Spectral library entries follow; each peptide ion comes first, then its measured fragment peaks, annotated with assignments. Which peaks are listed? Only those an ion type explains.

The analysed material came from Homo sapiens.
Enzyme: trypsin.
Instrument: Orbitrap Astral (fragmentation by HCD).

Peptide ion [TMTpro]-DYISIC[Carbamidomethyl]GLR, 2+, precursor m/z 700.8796
112.086 <143> [immonium R-NH3] 158.091 <191> [y1-NH3] 175.118 <975> [y1] 271.177 <133> [y2-NH3] 328.197 <120> [y3-NH3] 331.141 <103> [int. IC[Carbamidomethyl]G] 420.241 <416> [b1] 488.226 <163> [y4-NH3] 583.304 <98> [b2] 688.345 <91> [y6-NH3]
696.387 <106> [b3] 765.407 <161> [b4-H2O] 783.425 <267> [b4] 818.452 <177> [y7] 981.513 <999> [y8]
Conf.: near certain